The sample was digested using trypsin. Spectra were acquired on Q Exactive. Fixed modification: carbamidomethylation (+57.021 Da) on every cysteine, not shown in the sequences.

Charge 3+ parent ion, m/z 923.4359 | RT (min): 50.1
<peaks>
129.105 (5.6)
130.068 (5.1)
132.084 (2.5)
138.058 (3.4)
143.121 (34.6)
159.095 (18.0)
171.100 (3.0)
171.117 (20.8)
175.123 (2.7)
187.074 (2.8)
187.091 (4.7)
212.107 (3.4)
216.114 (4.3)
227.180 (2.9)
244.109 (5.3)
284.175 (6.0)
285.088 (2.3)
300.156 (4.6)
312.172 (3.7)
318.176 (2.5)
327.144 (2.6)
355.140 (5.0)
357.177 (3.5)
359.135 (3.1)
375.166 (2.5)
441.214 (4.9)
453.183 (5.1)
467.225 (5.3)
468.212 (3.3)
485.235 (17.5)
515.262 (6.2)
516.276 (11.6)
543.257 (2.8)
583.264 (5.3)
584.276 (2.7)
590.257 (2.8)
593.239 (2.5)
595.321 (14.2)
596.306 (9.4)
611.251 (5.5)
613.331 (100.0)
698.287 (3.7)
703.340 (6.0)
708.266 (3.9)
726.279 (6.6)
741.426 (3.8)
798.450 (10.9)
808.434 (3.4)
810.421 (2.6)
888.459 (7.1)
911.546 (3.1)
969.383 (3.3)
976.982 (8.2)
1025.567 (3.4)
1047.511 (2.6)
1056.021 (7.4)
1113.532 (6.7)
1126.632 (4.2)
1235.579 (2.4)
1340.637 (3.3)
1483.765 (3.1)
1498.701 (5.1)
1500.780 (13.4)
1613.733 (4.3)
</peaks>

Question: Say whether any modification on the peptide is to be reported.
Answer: None.

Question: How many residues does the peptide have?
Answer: The peptide has 28 residues.

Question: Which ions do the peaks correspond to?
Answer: 318.176 = y3, 516.276 = y5, 613.331 = y6, 741.426 = y7, 798.450 = y8, 911.546 = y9, 1025.567 = y10, 1126.632 = y11, 1500.780 = y14, 976.982 = y20(2+), 1056.021 = y22(2+), 1113.532 = y23(2+), 300.156 = b3, 357.177 = b4, 543.257 = b5, 595.321 = y6-H2O, 596.306 = y6-NH3, 1483.765 = y14-NH3, 810.421 = y15-H2O(2+), 1047.511 = y22-NH3(2+), 515.262 = a5, 216.114 = int(GW-CO), 244.109 = int(GW), 359.135 = int(GWD), 375.166 = int(PNY), 467.225 = int(PPTGN), 590.257 = int(PNYTN), 703.340 = int(PNYTNI)

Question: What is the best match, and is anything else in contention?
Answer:
1. GLEGWDGTGGGGSHPNYTNIGKPPTGNK, probability 0.99

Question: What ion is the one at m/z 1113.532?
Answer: The signal at m/z 1113.532 corresponds to y23(2+), namely the last 23 residues (DGTGGGGSHPNYTNIGKPPTGNK), charge 2+.

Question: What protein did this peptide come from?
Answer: Conserved domain protein (TDE_0572, Q73Q71), residues 138 to 165.

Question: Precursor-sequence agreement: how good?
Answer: Against the calculated m/z of 923.4389, the error is -3.3 ppm.